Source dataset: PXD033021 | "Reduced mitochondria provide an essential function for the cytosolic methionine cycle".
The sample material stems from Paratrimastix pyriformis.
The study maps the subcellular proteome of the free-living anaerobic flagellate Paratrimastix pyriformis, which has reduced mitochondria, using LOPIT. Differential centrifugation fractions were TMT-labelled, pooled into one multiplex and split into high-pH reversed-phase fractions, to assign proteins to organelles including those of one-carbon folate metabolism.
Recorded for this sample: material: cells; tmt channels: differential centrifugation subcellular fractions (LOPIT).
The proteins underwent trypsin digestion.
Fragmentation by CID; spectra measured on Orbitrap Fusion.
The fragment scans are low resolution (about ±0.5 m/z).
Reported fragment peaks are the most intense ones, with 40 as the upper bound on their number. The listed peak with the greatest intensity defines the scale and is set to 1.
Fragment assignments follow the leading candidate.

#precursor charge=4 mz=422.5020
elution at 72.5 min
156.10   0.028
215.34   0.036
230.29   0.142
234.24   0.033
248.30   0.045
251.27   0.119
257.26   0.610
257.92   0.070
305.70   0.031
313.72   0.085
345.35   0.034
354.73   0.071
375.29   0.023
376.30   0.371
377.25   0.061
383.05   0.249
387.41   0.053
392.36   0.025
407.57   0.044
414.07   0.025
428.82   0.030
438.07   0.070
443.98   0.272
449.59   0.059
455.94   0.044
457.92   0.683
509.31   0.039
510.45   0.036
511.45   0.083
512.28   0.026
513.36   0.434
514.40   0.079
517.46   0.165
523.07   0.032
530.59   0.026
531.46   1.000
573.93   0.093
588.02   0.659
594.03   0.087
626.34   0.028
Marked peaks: {"y1 +K(+229.16)": 376.30, "y2 +H": 513.36, "y2²⁺": 257.26, "y3 +I": 626.34, "y3²⁺": 313.72, "y4²⁺ +F": 387.41, "y5²⁺ +H": 455.94, "y7²⁺ +YL": 594.03, "b2²⁺ +(+229.16)-RD": 251.27, "b5²⁺ +YLH": 457.92, "b6²⁺ +F": 531.46, "b7²⁺ +I": 588.02, "y1 iso1": 377.25, "y2 iso1": 514.40}
Best candidate: (+229.16)-RDYLHFIHK(+229.16) (confident, 99%)
PTMs: a TMT 6/10/11-plex tag on the N-terminus and a TMT 6/10/11-plex tag on K9
Formula: C74[13C]8H125N19[15N]2O17
Monoisotopic mass: 1685.9771 Da
From protein: 40S ribosomal protein S11 (PAPYR_2802, A0ABQ8UUB4)
Position in protein: 110-118
Taxon: Paratrimastix pyriformis
Observed mass: 1685.979 Da
Order taken from the database: R1-D2, Y3-L4